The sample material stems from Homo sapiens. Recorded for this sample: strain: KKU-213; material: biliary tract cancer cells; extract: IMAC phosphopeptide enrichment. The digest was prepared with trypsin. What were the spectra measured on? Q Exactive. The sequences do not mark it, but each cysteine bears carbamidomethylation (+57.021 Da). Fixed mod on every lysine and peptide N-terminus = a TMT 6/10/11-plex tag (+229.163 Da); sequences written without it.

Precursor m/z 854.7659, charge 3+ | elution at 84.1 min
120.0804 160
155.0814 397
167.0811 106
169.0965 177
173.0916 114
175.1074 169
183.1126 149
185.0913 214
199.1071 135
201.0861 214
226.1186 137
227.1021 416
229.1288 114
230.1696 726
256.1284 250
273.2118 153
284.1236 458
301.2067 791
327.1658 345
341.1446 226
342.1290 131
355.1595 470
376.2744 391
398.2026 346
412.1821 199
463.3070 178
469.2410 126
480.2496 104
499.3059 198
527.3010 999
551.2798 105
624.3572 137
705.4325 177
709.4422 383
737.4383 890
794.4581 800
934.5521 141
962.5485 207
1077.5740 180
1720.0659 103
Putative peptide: APEPLGPADQSELGPEQLEAEVG (prob. 0.90)
Elemental formula: C108[13C]4H177N26[15N]O41
Calculated mass: 2561.2700 Da
Intensity explained: 63%
Bond coverage: 8 of 22
Protein's organism: Homo sapiens
Precursor neutral mass: 2561.276 Da
Specificity: one end was not made by the enzyme
Peaks accounted for: 527.30: b(3) | 737.44: b(5) | 794.46: b(6) | 301.21: b(1) | 230.17: tag ion | 355.16: int PEQ | 284.12: int PAD | 709.44: a(5) | 341.14: int GPAD | 962.55: b(8) | 412.18: int PADQ | 499.31: a(3) | 1077.57: b(9) | 175.11: y(2) | 273.21: a(1) | 934.55: a(8) | 624.36: b(4) | 226.12: int GPA | 551.28: int PLGPAD